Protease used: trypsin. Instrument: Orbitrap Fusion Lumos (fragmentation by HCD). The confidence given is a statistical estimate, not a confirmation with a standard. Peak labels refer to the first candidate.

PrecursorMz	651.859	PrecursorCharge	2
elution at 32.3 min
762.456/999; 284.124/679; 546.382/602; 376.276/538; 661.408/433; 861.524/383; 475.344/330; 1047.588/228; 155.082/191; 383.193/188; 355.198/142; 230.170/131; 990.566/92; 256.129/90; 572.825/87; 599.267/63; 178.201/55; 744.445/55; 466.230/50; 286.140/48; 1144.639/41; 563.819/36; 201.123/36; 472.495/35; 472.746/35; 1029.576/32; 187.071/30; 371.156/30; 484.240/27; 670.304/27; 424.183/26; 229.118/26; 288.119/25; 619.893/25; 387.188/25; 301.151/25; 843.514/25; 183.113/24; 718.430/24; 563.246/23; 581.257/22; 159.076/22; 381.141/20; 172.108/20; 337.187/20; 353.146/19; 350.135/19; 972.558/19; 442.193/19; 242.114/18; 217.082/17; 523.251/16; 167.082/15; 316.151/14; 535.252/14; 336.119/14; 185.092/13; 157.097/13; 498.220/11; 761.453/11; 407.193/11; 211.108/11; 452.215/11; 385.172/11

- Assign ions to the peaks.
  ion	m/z
y1	376.28
y2	475.34
y3	546.38
y4	661.41
y5	762.46
y6	861.52
y7	990.57
y8	1047.59
y9	1144.64
y9++	572.83
b2	159.08
b3	256.13
b5	442.19
y5-H2O	744.45
y6-H2O	843.51
y7-H2O	972.56
y8-H2O	1029.58
y9-H2O++	563.82
b5-H2O	424.18
b6-H2O	523.25
internal-PG	155.08
internal-SP-CO	157.10
internal-SP-H2O	167.08
internal-VT-H2O	183.11
internal-SP	185.09
internal-GE	187.07
internal-VT	201.12
internal-EV-H2O	211.11
internal-TD	217.08
internal-EV	229.12
internal-SPG	242.11
internal-PGE	284.12
internal-GEV	286.14
internal-TDA	288.12
internal-VTD	316.15
internal-SPGE	371.16
internal-PGEV	383.19
internal-GEVT	387.19
internal-PGEVT	484.24
internal-PGEVTD	599.27
tag ion	230.17

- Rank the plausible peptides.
  ASPGEVTDAVK[TMT6plex] (prob. 99%)

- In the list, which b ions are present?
  b2, b3 and b5.

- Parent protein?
  1,5-anhydro-D-fructose reductase (Akr1e2, Q9DCT1), residues 14 to 24.

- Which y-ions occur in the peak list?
  y1, y2, y3, y4, y5, y6, y7, y8 and y9.